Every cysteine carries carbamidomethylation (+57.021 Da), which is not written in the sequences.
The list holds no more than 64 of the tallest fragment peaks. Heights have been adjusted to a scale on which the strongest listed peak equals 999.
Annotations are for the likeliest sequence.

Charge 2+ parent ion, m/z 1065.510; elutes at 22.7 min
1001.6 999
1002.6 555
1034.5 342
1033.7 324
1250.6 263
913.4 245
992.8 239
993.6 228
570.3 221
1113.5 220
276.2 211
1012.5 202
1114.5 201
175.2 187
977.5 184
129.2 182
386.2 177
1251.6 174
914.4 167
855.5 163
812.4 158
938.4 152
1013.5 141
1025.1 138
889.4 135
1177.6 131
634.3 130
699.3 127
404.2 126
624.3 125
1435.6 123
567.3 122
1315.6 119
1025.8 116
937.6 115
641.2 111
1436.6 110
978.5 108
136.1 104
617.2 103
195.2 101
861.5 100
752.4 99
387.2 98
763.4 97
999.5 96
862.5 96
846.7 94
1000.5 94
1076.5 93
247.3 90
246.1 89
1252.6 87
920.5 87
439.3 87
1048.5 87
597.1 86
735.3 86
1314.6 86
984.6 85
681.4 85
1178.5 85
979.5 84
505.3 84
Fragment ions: {"y1 +R": 175.2, "y2 +A": 246.1, "y5 +GM[Oxidation]M[Oxidation]": 597.1, "y17²⁺": 1001.6, "b2 +KF": 276.2, "b3 +Q": 404.2, "b4 +Y": 567.3, "b5 +G": 624.3, "b6 +Q": 752.4, "b7 +H": 889.4, "b3-H2O": 386.2, "b6-NH3": 735.3, "a7": 861.5, "imm(Y)": 136.1}
Possible identities: {"KFQYGQHTVTLETGM[Oxidation]M[Oxidation]AR": 0.99}
Monoisotopic mass: 2129.0034 Da
Cleavages seen: 10 of 17
Source protein: Polyribonucleotide nucleotidyltransferase (pnp, Q8X9M3)
Protein's organism: Escherichia coli
Neutral mass: 2129.005 Da

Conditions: The analysed material came from Escherichia coli. Conditions of this sample: material: cell pellet; medium: Mueller-Hinton II broth; time: overnight culture. Proteolysis was carried out with trypsin. Mass spectrometer: Orbitrap Fusion Lumos. Fragmentation method: HCD. Expect fragment mass errors of up to 0.5 m/z.